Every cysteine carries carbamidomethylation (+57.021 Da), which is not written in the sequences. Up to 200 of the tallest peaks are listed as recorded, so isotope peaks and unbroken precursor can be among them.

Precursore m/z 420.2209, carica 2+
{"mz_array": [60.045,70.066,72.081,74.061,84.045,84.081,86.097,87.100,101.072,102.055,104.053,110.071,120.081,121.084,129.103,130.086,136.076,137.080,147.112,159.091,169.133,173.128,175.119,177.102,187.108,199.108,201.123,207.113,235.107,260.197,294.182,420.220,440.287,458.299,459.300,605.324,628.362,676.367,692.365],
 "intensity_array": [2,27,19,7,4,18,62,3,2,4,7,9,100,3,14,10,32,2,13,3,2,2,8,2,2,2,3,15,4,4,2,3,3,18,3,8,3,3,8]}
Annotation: 120.081 imm F, 86.097 imm L/I, 70.066 imm P, 84.081 imm K-NH3, 458.299 y(4), 207.113 a(2), 129.103 y(1)-H2O, 147.112 y(1), 130.086 y(1)-NH3, 692.365 y(6), 605.324 y(5), 104.053 imm M, 74.061 imm T, 260.197 y(2), 235.107 b(2), 121.084 imm F 13C, 87.100 imm L/I 13C, 440.287 y(4)-H2O, 459.300 y(4) 13C, 420.220 precursor²⁺, 628.362 y(6)-CH4SO, 60.045 imm S, 199.108 int(PT)
Assignment: FSM[+15.9949]PTLK
Assignment confidence: 0.99
Molecular formula: C38H62N8O11S
Intensity explained: 77%
Backbone bonds with an ion: 5 of 6
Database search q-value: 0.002
From protein: AHNAK nucleoprotein (Ahnak, E9Q616)
Residues: 1133-1139
Protein's organism: Mus musculus
Neutral mass: 838.427 Da
Order taken from the database: P4-T5

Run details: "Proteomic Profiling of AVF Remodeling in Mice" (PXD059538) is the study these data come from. The analysed material came from Mus musculus. The sample: material: inferior vena cava tissue; time: postoperative day 7. Enzyme used for proteolysis: trypsin. These spectra were measured on Q Exactive HF.